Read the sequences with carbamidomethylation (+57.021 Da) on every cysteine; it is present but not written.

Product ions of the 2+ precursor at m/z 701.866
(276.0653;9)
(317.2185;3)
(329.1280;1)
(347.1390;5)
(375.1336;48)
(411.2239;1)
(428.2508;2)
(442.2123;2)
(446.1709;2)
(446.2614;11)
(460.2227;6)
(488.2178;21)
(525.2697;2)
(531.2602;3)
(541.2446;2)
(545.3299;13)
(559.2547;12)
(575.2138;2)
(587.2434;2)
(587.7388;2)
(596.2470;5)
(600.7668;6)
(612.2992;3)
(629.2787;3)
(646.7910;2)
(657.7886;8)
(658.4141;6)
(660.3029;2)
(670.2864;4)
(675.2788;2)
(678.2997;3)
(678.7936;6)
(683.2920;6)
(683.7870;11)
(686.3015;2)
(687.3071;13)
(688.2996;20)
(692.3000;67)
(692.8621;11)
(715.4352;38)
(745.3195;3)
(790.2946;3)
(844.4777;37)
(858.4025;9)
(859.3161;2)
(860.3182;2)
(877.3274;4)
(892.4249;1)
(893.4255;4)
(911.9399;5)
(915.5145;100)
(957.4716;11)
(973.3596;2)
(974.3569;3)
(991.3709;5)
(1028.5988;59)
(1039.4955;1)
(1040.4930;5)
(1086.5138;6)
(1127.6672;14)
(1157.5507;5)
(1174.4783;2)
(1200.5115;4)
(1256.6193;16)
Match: CDVIAEGIVEAVK [99%]
Calculated monoisotopic mass: 1401.7174 Da; Share of listed intensity explained: 71%; Precursor neutral mass: 1401.717 Da
Fragment matches:
b2: 276.0653
y3: 317.2185
a3: 347.1390
b3: 375.1336
y4-18: 428.2508
y4: 446.2614
a4: 460.2227
b4: 488.2178
a5: 531.2602
b5-18: 541.2446
y5: 545.3299
b5: 559.2547
y6: 658.4141
a6: 660.3029
b6-18: 670.2864
b6: 688.2996
p-18^2+: 692.8621
y7: 715.4352
b7: 745.3195
y8: 844.4777
b8: 858.4025
y9: 915.5145
b9: 957.4716
y10: 1028.5988
b10: 1086.5138
y11: 1127.6672
b11: 1157.5507
b12: 1256.6193

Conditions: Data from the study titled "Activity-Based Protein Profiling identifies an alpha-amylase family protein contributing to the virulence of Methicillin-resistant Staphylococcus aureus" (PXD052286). The sample was taken from Staphylococcus aureus. Live cells labelled with biotinylated probes (2 µM) or DMSO, lysed in RIPA, streptavidin enrichment, on-bead trypsin digestion, C18 cleanup; nanoLC C18 60 min gradient, Orbitrap Exploris 480 DDA Top20; Proteome Discoverer 2.5. The sample: strain: USA300 JE2; material: cells; medium: tryptic soy agar with 100 mM MgCl2; time: 24 h growth; extract: streptavidin enrichment of probe-labelled proteins. Proteolysis was carried out with trypsin. Fragmentation technique: CID.